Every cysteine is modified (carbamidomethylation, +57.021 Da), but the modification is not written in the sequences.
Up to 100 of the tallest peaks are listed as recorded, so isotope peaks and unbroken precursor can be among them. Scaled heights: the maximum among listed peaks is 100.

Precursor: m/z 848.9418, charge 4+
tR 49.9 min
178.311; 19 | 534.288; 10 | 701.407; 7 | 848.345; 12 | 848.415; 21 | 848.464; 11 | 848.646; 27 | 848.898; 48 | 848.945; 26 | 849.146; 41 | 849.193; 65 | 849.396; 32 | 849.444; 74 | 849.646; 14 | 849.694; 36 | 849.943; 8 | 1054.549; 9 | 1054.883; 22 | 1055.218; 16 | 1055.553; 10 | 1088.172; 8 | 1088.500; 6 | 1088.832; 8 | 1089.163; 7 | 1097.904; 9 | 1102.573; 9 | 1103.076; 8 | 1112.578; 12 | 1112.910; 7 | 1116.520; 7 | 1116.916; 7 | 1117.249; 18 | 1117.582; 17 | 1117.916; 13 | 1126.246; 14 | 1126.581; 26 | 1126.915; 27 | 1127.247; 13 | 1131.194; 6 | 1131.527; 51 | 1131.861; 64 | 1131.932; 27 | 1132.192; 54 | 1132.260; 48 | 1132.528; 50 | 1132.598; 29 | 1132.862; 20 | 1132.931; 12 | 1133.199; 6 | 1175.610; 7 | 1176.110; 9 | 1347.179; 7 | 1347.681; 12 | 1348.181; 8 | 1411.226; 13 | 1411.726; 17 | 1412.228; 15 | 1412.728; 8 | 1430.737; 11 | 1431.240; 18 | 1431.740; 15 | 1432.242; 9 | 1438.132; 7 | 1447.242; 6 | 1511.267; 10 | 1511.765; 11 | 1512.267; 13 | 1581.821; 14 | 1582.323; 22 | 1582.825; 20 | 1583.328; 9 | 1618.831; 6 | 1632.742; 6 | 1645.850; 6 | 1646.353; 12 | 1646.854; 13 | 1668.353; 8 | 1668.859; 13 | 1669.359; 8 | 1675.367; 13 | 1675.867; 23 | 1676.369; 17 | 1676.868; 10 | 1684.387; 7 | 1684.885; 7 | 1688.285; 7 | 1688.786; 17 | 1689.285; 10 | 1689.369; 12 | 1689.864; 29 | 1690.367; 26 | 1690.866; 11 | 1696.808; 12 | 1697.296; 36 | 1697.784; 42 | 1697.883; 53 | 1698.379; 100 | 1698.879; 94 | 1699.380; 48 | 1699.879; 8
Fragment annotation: 534.288 c5, 701.407 z6, 848.945 precursor++++, 849.193 precursor++++ iso1, 849.444 precursor++++ iso2, 849.694 precursor++++ iso3, 1054.549 z29+++, 1054.883 z29+++ iso1, 1055.218 z29+++ iso2, 1055.553 z29+++ iso3, 1102.573 z20++, 1103.076 z20++ iso1, 1175.610 c22++, 1176.110 c22++ iso1, 1347.179 c25++, 1347.681 c25++ iso1, 1348.181 c25++ iso2, 1411.226 c26++, 1411.726 c26++ iso1, 1412.228 c26++ iso2, 1412.728 c26++ iso3, 1430.737 z26++, 1431.240 z26++ iso1, 1431.740 z26++ iso2, 1432.242 z26++ iso3, 1511.267 c28++, 1511.765 c28++ iso1, 1512.267 c28++ iso2
Peptide: SQSLTNAFNLPEPAPPRPSLSQDEVKAETIR
Estimated probability: 99%
Chemical formula: C147H238N42O50
Precursor mass error: +0.3 ppm
Bond coverage: 7 of 30
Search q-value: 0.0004
Measured neutral mass: 3391.738 Da
Stretches of unproven order: S1-Q2, S3-T5, N6-P11, E12-Q22, D23-V25, A27-E28, T29-R31

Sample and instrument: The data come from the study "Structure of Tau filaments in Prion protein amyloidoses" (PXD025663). The analysed material came from Homo sapiens. The sample: material: frontal cortex; clinical group: Alzheimer disease; extract: sarkosyl-insoluble Tau fraction. Enzymatic digestion was performed using trypsin. Run on Orbitrap Fusion Lumos, fragmented with EThcD.